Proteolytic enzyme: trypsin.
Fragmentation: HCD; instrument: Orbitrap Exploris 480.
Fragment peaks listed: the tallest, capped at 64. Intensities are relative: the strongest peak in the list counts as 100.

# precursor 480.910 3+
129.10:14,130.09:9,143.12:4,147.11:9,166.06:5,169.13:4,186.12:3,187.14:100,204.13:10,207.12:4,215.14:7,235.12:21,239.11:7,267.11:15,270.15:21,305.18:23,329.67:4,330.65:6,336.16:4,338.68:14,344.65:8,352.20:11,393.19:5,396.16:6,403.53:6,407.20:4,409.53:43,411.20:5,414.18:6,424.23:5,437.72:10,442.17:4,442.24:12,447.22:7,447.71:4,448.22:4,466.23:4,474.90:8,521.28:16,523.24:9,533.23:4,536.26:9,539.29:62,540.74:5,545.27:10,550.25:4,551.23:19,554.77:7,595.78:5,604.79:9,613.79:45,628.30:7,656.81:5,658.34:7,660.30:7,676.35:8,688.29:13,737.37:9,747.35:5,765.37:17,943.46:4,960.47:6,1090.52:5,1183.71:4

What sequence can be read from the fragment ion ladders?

Charge 3+ and m/z 480.910 put the neutral mass of the precursor at 1439.708 Da.

y ions in order from the C-terminus, measured from water plus a proton (19.018):
y1 147.11: +128.09 = K
y2 204.13: +57.02 = G
y3 305.18: +101.05 = T
y4 442.24: +137.06 = H
y5 539.29: +97.05 = P
y6 676.35: +137.06 = H
y8 960.47: +284.12 = tentatively F + H, order unknown
Delta (MH+ - last y): 480.25 = unidentified residues

b ladder from the N-terminus, baseline proton = 1.007:
b2 215.14: +214.13 = tentatively L/I + T, order unknown
b3 352.20: +137.06 = H
b5 628.30: +276.10 = tentatively E + F, order unknown
b6 765.37: +137.07 = H

Given the precursor mass, the b ion at 352.20 and the y ion at 960.47 break bonds that are 129.05 apart: E
Given the precursor mass, the b ion at 628.30 and the y ion at 960.47 break bonds that are 147.05 apart: F

Combined: (214.13 Da)HEFHHPHTGK. These steps give only the mass of each gap.

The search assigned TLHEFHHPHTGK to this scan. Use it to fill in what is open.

TL weighs 214.132, for the gap of 214.13.
Its calculated mass is 1439.706 Da, and the precursor gives 1439.708.

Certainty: confident
Ions assigned: 147.11 is y1, 204.13 is y2, 305.18 is y3, 442.24 is y4, 539.29 is y5, 270.15 is y5²⁺, 676.35 is y6, 338.68 is y6²⁺, 407.20 is y7²⁺, 960.47 is y8, 545.27 is y9²⁺, 613.79 is y10²⁺, 409.53 is y10³⁺, 447.22 is y11³⁺, 215.14 is b2, 352.20 is b3, 628.30 is b5, 765.37 is b6, 129.10 is y1-H2O, 130.09 is y1-NH3, 186.12 is y2-H2O, 424.23 is y4-H2O, 521.28 is y5-H2O, 658.34 is y6-H2O, 329.67 is y6-H2O²⁺, 943.46 is y8-NH3, 536.26 is y9-H2O²⁺, 604.79 is y10-H2O²⁺, 747.35 is b6-H2O, 187.14 is a2, 737.37 is a6, 474.90 is parent-H2O³⁺, 207.12 is int(HP-CO), 235.12 is int(HP), 239.11 is int(HT), 267.11 is int(HE), 336.16 is int(PHT), 393.19 is int(PHTG), 396.16 is int(HEF-H2O), 414.18 is int(HEF), 551.23 is int(HEFH)